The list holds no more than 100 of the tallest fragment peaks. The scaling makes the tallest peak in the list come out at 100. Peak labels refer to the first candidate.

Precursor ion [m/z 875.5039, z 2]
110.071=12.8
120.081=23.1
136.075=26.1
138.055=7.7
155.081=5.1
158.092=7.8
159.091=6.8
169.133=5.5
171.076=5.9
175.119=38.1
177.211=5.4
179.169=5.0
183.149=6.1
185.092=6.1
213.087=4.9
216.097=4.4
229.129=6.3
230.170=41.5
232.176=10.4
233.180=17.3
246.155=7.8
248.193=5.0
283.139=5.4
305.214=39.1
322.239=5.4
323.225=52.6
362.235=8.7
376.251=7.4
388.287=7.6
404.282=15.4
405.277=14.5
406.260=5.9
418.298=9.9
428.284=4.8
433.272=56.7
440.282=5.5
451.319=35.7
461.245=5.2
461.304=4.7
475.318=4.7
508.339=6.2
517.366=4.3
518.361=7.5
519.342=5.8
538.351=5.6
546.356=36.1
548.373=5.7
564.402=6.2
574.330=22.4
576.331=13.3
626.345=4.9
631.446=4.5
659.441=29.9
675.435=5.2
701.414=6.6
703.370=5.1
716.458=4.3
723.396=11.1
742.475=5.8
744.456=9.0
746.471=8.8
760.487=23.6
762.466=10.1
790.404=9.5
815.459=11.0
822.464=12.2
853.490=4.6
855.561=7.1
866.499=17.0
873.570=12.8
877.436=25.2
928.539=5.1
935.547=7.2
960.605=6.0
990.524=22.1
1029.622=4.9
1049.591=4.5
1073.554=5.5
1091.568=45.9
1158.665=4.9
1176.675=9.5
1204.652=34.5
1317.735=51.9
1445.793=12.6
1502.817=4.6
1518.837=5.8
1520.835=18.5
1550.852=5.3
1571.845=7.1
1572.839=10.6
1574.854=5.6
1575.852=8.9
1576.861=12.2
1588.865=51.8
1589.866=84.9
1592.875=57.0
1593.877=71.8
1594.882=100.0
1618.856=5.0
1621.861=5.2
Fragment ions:
433.272,b(1)
1317.735,y(12)
1091.568,y(10)
305.214,whole tag
175.119,y(1)
546.356,b(2)
1204.652,y(11)
659.441,b(3)
877.436,y(8)
760.487,b(4)
574.330,y(5)
990.524,y(9)
866.499,p-18(2+)
405.277,a(1)
873.570,b(5)
1176.675,b(8)
790.404,y(7)
158.092,y(1)-17
246.155,y(2)
518.361,a(2)
855.561,b(5)-18
229.129,y(2)-17
960.605,b(6)
742.475,b(4)-18
1073.554,y(10)-18
461.245,y(4)
703.370,y(6)
1158.665,b(8)-18
1029.622,b(7)-18
631.446,a(3)
Candidate peptides:
1. [+304.2071]-QLLTLSSELSQAR (confident)
Modifications: a TMTpro tag on the N-terminus
Molecular formula: C69[13C]7H133N19[15N]2O25
Calculated monoisotopic mass: 1748.9957 Da
Mass error: -1.4 ppm
Bonds covered: 11 of 12
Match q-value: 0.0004
From protein: Ezrin (EZR, P15311)
Residues: 530-542
Protein's organism: Homo sapiens
Observed mass: 1748.993 Da

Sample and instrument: The biological source of the sample is Homo sapiens. The enzyme used for digestion was trypsin. The instrument was Orbitrap Exploris 480, and the fragmentation method was HCD.